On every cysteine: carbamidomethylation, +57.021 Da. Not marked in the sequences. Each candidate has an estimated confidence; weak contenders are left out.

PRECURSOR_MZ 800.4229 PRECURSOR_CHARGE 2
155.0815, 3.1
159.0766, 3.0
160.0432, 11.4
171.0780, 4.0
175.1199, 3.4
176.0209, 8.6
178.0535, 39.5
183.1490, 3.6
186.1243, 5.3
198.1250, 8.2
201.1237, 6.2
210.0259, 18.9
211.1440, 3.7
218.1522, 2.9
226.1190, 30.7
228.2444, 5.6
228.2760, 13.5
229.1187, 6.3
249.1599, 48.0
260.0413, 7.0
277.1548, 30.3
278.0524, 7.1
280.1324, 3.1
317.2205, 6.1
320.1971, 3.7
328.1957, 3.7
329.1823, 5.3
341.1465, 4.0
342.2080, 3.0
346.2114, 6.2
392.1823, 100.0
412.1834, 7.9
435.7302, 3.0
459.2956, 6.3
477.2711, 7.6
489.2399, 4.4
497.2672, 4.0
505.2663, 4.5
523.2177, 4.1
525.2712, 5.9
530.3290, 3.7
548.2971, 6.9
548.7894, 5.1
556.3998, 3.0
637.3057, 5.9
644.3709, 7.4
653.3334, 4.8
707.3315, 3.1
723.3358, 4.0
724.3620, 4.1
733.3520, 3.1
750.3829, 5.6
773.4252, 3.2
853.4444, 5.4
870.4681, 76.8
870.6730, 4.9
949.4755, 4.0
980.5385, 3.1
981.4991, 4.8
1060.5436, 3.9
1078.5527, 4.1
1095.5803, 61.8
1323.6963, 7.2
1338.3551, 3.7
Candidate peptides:
1) YLDLPQPENAIQAK [0.99]
Mods: none; Formula: C72H114N18O23; Calculated mass: 1598.8304 Da; Share of listed intensity explained: 69%; Cleavages seen: 10 of 13; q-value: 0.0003; Order not shown by the fragments: Y1-L2, P5-Q6, A13-K14
Peak labels: 218.1522 = y2 | 346.2114 = y3 | 459.2956 = y4 | 530.3290 = y5 | 644.3709 = y6 | 773.4252 = y7 | 870.4681 = y8 | 435.7302 = y8++ | 1095.5803 = y10 | 548.2971 = y10++ | 1323.6963 = y12 | 277.1548 = b2 | 392.1823 = b3 | 505.2663 = b4 | 201.1237 = y2-NH3 | 328.1957 = y3-H2O | 329.1823 = y3-NH3 | 853.4444 = y8-NH3 | 981.4991 = y9-NH3 | 1078.5527 = y10-NH3 | 653.3334 = y12-H2O++ | 249.1599 = a2 | 477.2711 = a4 | 183.1490 = int(LP-CO) | 198.1250 = int(PQ-CO) | 211.1440 = int(LP) | 226.1190 = int(PQ) | 229.1187 = int(LD) | 341.1465 = int(PEN) | 412.1834 = int(PENA) | 525.2712 = int(PENAI)

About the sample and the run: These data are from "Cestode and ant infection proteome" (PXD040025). Sample: Temnothorax nylanderi. The proteins underwent trypsin digestion. MS instrument: Q Exactive HF | fragmentation: HCD.